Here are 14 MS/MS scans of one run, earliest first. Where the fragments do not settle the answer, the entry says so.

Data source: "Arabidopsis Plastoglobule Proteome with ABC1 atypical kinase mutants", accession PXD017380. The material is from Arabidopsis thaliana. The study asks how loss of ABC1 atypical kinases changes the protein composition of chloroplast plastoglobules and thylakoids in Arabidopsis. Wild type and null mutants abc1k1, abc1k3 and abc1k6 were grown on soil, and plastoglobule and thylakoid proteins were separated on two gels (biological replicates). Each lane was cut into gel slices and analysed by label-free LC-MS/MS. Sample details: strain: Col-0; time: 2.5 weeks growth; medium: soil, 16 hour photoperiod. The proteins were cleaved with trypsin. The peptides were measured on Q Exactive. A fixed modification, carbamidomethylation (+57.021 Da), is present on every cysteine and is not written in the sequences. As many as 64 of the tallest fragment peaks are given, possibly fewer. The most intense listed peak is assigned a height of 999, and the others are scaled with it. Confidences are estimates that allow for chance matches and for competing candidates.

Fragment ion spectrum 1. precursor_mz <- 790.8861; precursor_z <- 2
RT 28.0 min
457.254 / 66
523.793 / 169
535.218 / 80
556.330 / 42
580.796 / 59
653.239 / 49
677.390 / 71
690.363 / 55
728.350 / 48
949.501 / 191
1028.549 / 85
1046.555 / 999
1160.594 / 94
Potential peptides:
* FSGENPGTNGVSLSSK [0.90]
Theoretical neutral mass: 1579.7478 Da
Cleavages seen: 4 of 15
Neutral mass: 1579.758 Da
Annotated peaks:
457.254 / 66 "?"
523.793 / 169 "?"
535.218 / 80 "b5"
556.330 / 42 "?"
580.796 / 59 "y12 2+"
653.239 / 49 "?"
677.390 / 71 "y7"
690.363 / 55 "?"
728.350 / 48 "?"
949.501 / 191 "y10"
1028.549 / 85 "y11-H2O"
1046.555 / 999 "y11"
1160.594 / 94 "y12"

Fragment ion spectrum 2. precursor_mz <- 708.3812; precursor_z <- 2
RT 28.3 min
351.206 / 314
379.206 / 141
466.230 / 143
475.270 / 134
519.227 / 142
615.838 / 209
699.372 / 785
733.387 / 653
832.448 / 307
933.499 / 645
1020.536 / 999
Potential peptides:
* QGPLSTVGNSTNIK [0.90]
Theoretical neutral mass: 1414.7416 Da
Cleavages seen: 5 of 13
Neutral mass: 1414.748 Da
Annotated peaks:
351.206 / 314 "?"
379.206 / 141 "?"
466.230 / 143 "b5-NH3"
475.270 / 134 "?"
519.227 / 142 "?"
615.838 / 209 "y12 2+"
699.372 / 785 "p-H2O 2+"
733.387 / 653 "y7"
832.448 / 307 "y8"
933.499 / 645 "y9"
1020.536 / 999 "y10"

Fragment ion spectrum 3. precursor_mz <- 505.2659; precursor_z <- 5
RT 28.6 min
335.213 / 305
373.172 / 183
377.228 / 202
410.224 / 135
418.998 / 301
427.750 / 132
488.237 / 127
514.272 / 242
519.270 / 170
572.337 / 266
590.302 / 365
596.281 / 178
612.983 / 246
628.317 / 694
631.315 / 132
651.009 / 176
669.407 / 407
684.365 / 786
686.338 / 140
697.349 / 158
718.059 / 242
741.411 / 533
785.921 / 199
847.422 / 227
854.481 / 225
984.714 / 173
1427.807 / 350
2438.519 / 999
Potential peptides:
* TGDVVTIEHKEDGSSLLINHTTR [0.90]
Theoretical neutral mass: 2521.2772 Da
Cleavages seen: 8 of 22
Neutral mass: 2521.293 Da
Annotated peaks:
335.213 / 305 "?"
373.172 / 183 "b4"
377.228 / 202 "?"
410.224 / 135 "?"
418.998 / 301 "?"
427.750 / 132 "y7 2+"
488.237 / 127 "?"
514.272 / 242 "y4"
519.270 / 170 "?"
572.337 / 266 "?"
590.302 / 365 "?"
596.281 / 178 "?"
612.983 / 246 "y16 3+"
628.317 / 694 "y5"
631.315 / 132 "?"
651.009 / 176 "?"
669.407 / 407 "?"
684.365 / 786 "y18 3+"
686.338 / 140 "?"
697.349 / 158 "?"
718.059 / 242 "?"
741.411 / 533 "y6"
785.921 / 199 "y14 2+"
847.422 / 227 "?"
854.481 / 225 "y7"
984.714 / 173 "?"
1427.807 / 350 "?"
2438.519 / 999 "?"

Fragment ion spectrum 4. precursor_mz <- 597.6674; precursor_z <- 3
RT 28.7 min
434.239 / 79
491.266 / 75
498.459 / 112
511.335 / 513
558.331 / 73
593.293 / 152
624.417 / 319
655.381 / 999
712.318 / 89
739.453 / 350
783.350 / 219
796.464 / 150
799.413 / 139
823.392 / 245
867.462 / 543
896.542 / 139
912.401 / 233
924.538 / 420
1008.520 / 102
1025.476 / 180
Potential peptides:
* RLVAAIDGQPDPGGPTVK [0.90]
Theoretical neutral mass: 1789.9686 Da
Cleavages seen: 7 of 17
Neutral mass: 1789.980 Da
Annotated peaks:
434.239 / 79 "y9 2+"
491.266 / 75 "?"
498.459 / 112 "?"
511.335 / 513 "b5"
558.331 / 73 "y6"
593.293 / 152 "?"
624.417 / 319 "b6"
655.381 / 999 "y7"
712.318 / 89 "?"
739.453 / 350 "b7"
783.350 / 219 "?"
796.464 / 150 "b8"
799.413 / 139 "?"
823.392 / 245 "?"
867.462 / 543 "y9"
896.542 / 139 "a9"
912.401 / 233 "?"
924.538 / 420 "b9"
1008.520 / 102 "?"
1025.476 / 180 "?"

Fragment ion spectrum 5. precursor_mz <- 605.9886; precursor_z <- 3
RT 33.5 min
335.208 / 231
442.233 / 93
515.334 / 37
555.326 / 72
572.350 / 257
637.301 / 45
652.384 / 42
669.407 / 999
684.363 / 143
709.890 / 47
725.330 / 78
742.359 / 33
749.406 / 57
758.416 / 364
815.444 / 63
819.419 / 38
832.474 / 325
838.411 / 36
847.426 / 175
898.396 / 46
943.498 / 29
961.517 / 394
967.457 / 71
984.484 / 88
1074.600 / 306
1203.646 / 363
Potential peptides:
* WNPSKEIEYPGQVLR [0.99]
Theoretical neutral mass: 1814.9315 Da
Cleavages seen: 10 of 14
Neutral mass: 1814.944 Da
Annotated peaks:
335.208 / 231 "y6 2+"
442.233 / 93 "int. PSKE"
515.334 / 37 "y4"
555.326 / 72 "y5-NH3"
572.350 / 257 "y5"
637.301 / 45 "?"
652.384 / 42 "y6-NH3"
669.407 / 999 "y6"
684.363 / 143 "int. PSKEIE"
709.890 / 47 "y12 2+"
725.330 / 78 "b6-NH3"
742.359 / 33 "b6"
749.406 / 57 "y13-H2O 2+"
758.416 / 364 "y13 2+"
815.444 / 63 "y14 2+"
819.419 / 38 "?"
832.474 / 325 "y7"
838.411 / 36 "b7-NH3"
847.426 / 175 "?"
898.396 / 46 "?"
943.498 / 29 "y8-H2O"
961.517 / 394 "y8"
967.457 / 71 "b8-NH3"
984.484 / 88 "b8"
1074.600 / 306 "y9"
1203.646 / 363 "y10"

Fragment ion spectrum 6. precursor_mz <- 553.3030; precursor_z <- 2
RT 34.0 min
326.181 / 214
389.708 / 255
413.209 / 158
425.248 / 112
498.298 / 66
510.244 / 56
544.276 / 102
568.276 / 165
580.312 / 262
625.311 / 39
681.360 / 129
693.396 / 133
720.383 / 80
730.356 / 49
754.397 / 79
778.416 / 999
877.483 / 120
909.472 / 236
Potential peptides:
* DIVPLYETR [0.99]
Theoretical neutral mass: 1104.5815 Da
Cleavages seen: 4 of 8
Neutral mass: 1104.591 Da
Annotated peaks:
326.181 / 214 "?"
389.708 / 255 "y6 2+"
413.209 / 158 "?"
425.248 / 112 "b4"
498.298 / 66 "?"
510.244 / 56 "?"
544.276 / 102 "?"
568.276 / 165 "y4"
580.312 / 262 "?"
625.311 / 39 "?"
681.360 / 129 "y5"
693.396 / 133 "?"
720.383 / 80 "?"
730.356 / 49 "?"
754.397 / 79 "?"
778.416 / 999 "y6"
877.483 / 120 "y7"
909.472 / 236 "?"

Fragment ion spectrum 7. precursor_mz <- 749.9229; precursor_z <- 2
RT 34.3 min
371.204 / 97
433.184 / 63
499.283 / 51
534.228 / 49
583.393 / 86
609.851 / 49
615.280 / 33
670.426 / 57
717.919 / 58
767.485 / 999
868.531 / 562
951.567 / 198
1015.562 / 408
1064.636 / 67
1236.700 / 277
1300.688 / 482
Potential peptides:
* VVGDLM(+15.99)TPSPLVVR [0.90]
Theoretical neutral mass: 1497.8225 Da
Cleavages seen: 6 of 13
Neutral mass: 1497.831 Da
Annotated peaks:
371.204 / 97 "?"
433.184 / 63 "?"
499.283 / 51 "y9-H2O 2+"
534.228 / 49 "?"
583.393 / 86 "y5"
609.851 / 49 "?"
615.280 / 33 "?"
670.426 / 57 "y6"
717.919 / 58 "p-CH4SO 2+"
767.485 / 999 "y7"
868.531 / 562 "y8"
951.567 / 198 "y9-CH4SO"
1015.562 / 408 "y9"
1064.636 / 67 "?"
1236.700 / 277 "y12-CH4SO"
1300.688 / 482 "y12"

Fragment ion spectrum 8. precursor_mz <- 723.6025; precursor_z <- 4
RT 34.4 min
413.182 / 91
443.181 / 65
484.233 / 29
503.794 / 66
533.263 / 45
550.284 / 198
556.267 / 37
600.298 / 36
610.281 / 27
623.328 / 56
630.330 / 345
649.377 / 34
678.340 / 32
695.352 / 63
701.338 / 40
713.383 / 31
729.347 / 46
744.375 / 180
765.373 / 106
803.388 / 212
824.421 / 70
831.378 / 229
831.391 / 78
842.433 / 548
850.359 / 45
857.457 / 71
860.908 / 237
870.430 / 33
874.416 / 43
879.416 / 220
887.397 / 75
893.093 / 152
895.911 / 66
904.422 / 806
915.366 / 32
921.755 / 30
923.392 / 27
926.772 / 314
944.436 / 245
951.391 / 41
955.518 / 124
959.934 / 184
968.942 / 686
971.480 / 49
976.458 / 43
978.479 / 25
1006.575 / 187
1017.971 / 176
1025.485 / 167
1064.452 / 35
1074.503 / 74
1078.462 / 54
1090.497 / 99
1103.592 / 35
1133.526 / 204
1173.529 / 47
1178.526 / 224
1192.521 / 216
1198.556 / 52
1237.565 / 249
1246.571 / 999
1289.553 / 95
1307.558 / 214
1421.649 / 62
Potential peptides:
* ITGKPESEIESDTDRDNFLNPWEAK [0.99]
Theoretical neutral mass: 2890.3621 Da
Cleavages seen: 15 of 24
Neutral mass: 2890.381 Da
Annotated peaks:
413.182 / 91 "int. PWE"
443.181 / 65 "int. PESE"
484.233 / 29 "?"
503.794 / 66 "?"
533.263 / 45 "?"
550.284 / 198 "?"
556.267 / 37 "int. PESEI"
600.298 / 36 "?"
610.281 / 27 "?"
623.328 / 56 "?"
630.330 / 345 "y5"
649.377 / 34 "?"
678.340 / 32 "?"
695.352 / 63 "y11 2+"
701.338 / 40 "?"
713.383 / 31 "b7"
729.347 / 46 "?"
744.375 / 180 "y6"
765.373 / 106 "?"
803.388 / 212 "y13 2+"
824.421 / 70 "b8-H2O"
831.378 / 229 "y21 3+"
831.391 / 78 "?"
842.433 / 548 "b8"
850.359 / 45 "?"
857.457 / 71 "y7"
860.908 / 237 "y14 2+"
870.430 / 33 "?"
874.416 / 43 "?"
879.416 / 220 "?"
887.397 / 75 "?"
893.093 / 152 "y23 3+"
895.911 / 66 "y15-NH3 2+"
904.422 / 806 "y15 2+"
915.366 / 32 "?"
921.755 / 30 "?"
923.392 / 27 "?"
926.772 / 314 "y24 3+"
944.436 / 245 "b17 2+"
951.391 / 41 "?"
955.518 / 124 "b9"
959.934 / 184 "y16-H2O 2+"
968.942 / 686 "y16 2+"
971.480 / 49 "?"
976.458 / 43 "?"
978.479 / 25 "?"
1006.575 / 187 "?"
1017.971 / 176 "b18 2+"
1025.485 / 167 "y17 2+"
1064.452 / 35 "?"
1074.503 / 74 "b19 2+"
1078.462 / 54 "?"
1090.497 / 99 "?"
1103.592 / 35 "?"
1133.526 / 204 "y19 2+"
1173.529 / 47 "?"
1178.526 / 224 "?"
1192.521 / 216 "?"
1198.556 / 52 "?"
1237.565 / 249 "y21-H2O 2+"
1246.571 / 999 "y21 2+"
1289.553 / 95 "?"
1307.558 / 214 "?"
1421.649 / 62 "?"

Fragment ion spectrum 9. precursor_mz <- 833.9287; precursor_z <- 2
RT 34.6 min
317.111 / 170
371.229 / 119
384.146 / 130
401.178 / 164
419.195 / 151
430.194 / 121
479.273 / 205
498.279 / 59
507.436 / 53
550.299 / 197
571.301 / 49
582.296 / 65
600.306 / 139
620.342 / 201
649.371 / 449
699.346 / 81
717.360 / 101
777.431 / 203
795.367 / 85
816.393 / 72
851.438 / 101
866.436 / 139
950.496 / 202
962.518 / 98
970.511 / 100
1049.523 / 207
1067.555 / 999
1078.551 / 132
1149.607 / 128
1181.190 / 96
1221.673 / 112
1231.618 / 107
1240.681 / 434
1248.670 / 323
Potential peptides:
* GLISGGDPPGVQAVQGQS [0.90]
Theoretical neutral mass: 1665.8322 Da
Cleavages seen: 8 of 17
Neutral mass: 1665.843 Da
Annotated peaks:
317.111 / 170 "int. SGGD"
371.229 / 119 "b4"
384.146 / 130 "?"
401.178 / 164 "y4-H2O"
419.195 / 151 "y4"
430.194 / 121 "?"
479.273 / 205 "?"
498.279 / 59 "?"
507.436 / 53 "?"
550.299 / 197 "?"
571.301 / 49 "?"
582.296 / 65 "b7-H2O"
600.306 / 139 "b7"
620.342 / 201 "?"
649.371 / 449 "?"
699.346 / 81 "y7-H2O"
717.360 / 101 "y7"
777.431 / 203 "?"
795.367 / 85 "?"
816.393 / 72 "?"
851.438 / 101 "b10"
866.436 / 139 "?"
950.496 / 202 "b11"
962.518 / 98 "?"
970.511 / 100 "y10"
1049.523 / 207 "y11-H2O"
1067.555 / 999 "y11"
1078.551 / 132 "b12"
1149.607 / 128 "b13"
1181.190 / 96 "?"
1221.673 / 112 "?"
1231.618 / 107 "b14-NH3"
1240.681 / 434 "?"
1248.670 / 323 "b14"

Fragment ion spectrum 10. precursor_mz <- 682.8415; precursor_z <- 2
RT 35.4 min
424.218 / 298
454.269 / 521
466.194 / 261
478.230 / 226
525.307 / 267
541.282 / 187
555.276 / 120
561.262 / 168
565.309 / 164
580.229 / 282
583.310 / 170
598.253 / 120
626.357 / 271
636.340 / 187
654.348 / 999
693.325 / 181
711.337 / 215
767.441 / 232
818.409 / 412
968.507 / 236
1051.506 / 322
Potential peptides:
* ALEPSGVISNYTN [0.90]
Theoretical neutral mass: 1363.6620 Da
Cleavages seen: 5 of 12
Neutral mass: 1363.668 Da
Annotated peaks:
424.218 / 298 "?"
454.269 / 521 "int. PSGVI"
466.194 / 261 "int. SNYT"
478.230 / 226 "int. ISNY"
525.307 / 267 "?"
541.282 / 187 "?"
555.276 / 120 "b6"
561.262 / 168 "?"
565.309 / 164 "?"
580.229 / 282 "y5-H2O"
583.310 / 170 "?"
598.253 / 120 "y5"
626.357 / 271 "a7"
636.340 / 187 "b7-H2O"
654.348 / 999 "b7"
693.325 / 181 "y6-H2O"
711.337 / 215 "y6"
767.441 / 232 "b8"
818.409 / 412 "?"
968.507 / 236 "b10"
1051.506 / 322 "y10"

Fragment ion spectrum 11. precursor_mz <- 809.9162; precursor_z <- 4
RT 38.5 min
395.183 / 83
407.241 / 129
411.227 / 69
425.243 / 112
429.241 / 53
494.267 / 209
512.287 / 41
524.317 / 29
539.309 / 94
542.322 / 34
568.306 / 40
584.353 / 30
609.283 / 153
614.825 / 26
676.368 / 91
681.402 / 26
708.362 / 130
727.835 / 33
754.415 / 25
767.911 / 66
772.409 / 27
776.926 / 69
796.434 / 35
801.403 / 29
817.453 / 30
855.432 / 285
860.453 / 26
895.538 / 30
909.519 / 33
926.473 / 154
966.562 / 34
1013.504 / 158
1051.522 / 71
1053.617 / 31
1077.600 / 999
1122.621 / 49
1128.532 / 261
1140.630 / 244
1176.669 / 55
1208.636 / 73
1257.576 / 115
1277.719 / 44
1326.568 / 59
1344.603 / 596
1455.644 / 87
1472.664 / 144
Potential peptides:
* VNITEKPIASSPDLSVLQSEDSAFVDSPYK [0.90]
Theoretical neutral mass: 3235.6136 Da
Cleavages seen: 15 of 29
Neutral mass: 3235.636 Da
Annotated peaks:
395.183 / 83 "?"
407.241 / 129 "?"
411.227 / 69 "b4-NH3"
425.243 / 112 "?"
429.241 / 53 "?"
494.267 / 209 "y4"
512.287 / 41 "?"
524.317 / 29 "?"
539.309 / 94 "?"
542.322 / 34 "?"
568.306 / 40 "?"
584.353 / 30 "?"
609.283 / 153 "y5"
614.825 / 26 "?"
676.368 / 91 "?"
681.402 / 26 "?"
708.362 / 130 "y6"
727.835 / 33 "y13-H2O 2+"
754.415 / 25 "?"
767.911 / 66 "b15-H2O 2+"
772.409 / 27 "?"
776.926 / 69 "b15 2+"
796.434 / 35 "?"
801.403 / 29 "?"
817.453 / 30 "b16-H2O 2+"
855.432 / 285 "y7"
860.453 / 26 "?"
895.538 / 30 "b8"
909.519 / 33 "?"
926.473 / 154 "y8"
966.562 / 34 "b9"
1013.504 / 158 "y9"
1051.522 / 71 "?"
1053.617 / 31 "b10"
1077.600 / 999 "?"
1122.621 / 49 "b11-H2O"
1128.532 / 261 "y10"
1140.630 / 244 "b11"
1176.669 / 55 "?"
1208.636 / 73 "?"
1257.576 / 115 "y11"
1277.719 / 44 "?"
1326.568 / 59 "?"
1344.603 / 596 "y12"
1455.644 / 87 "y13-NH3"
1472.664 / 144 "y13"

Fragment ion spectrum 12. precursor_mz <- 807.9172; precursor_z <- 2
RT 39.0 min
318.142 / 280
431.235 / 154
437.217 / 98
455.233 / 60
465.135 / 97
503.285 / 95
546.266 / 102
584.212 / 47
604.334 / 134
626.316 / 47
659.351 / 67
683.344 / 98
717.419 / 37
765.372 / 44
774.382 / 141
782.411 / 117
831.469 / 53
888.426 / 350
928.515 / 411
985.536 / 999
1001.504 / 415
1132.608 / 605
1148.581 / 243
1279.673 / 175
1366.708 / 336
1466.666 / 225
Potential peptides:
* FTSFFGPNITAEVGK [0.99]
Theoretical neutral mass: 1613.8090 Da
Cleavages seen: 9 of 14
Neutral mass: 1613.820 Da
Annotated peaks:
318.142 / 280 "?"
431.235 / 154 "?"
437.217 / 98 "?"
455.233 / 60 "?"
465.135 / 97 "?"
503.285 / 95 "y5"
546.266 / 102 "?"
584.212 / 47 "?"
604.334 / 134 "y6"
626.316 / 47 "int. PNITAE"
659.351 / 67 "?"
683.344 / 98 "?"
717.419 / 37 "y7"
765.372 / 44 "?"
774.382 / 141 "?"
782.411 / 117 "?"
831.469 / 53 "y8"
888.426 / 350 "?"
928.515 / 411 "y9"
985.536 / 999 "y10"
1001.504 / 415 "?"
1132.608 / 605 "y11"
1148.581 / 243 "?"
1279.673 / 175 "y12"
1366.708 / 336 "y13"
1466.666 / 225 "?"

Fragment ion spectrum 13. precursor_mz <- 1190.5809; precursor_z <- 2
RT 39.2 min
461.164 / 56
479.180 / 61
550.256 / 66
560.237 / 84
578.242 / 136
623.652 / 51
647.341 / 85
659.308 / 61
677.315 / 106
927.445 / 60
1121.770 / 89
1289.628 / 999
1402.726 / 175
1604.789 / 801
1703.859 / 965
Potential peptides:
* EFSDVVVSDLPDESTLSNVAEK [0.90]
Theoretical neutral mass: 2379.1329 Da
Cleavages seen: 7 of 21
Neutral mass: 2379.147 Da
Annotated peaks:
461.164 / 56 "b4-H2O"
479.180 / 61 "b4"
550.256 / 66 "a5"
560.237 / 84 "b5-H2O"
578.242 / 136 "b5"
623.652 / 51 "?"
647.341 / 85 "y6"
659.308 / 61 "b6-H2O"
677.315 / 106 "b6"
927.445 / 60 "?"
1121.770 / 89 "?"
1289.628 / 999 "y12"
1402.726 / 175 "y13"
1604.789 / 801 "y15"
1703.859 / 965 "y16"

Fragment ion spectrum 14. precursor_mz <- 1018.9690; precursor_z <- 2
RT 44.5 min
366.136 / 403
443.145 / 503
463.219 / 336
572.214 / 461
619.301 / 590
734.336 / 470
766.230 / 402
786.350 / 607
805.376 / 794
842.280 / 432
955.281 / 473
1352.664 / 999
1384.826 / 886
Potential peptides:
* (-17.03)-QMAEEITSM(+15.99)LVADGVSNDK [0.50]
* (-17.03)-QM(+15.99)AEEITSMLVADGVSNDK [0.10]
The site of the modification is ambiguous.
Neutral mass: 2035.923 Da
Annotated peaks, assuming the first:
366.136 / 403 "?"
443.145 / 503 "?"
463.219 / 336 "y4"
572.214 / 461 "?"
619.301 / 590 "y6"
734.336 / 470 "y7"
766.230 / 402 "?"
786.350 / 607 "?"
805.376 / 794 "y8"
842.280 / 432 "?"
955.281 / 473 "?"
1352.664 / 999 "?"
1384.826 / 886 "?"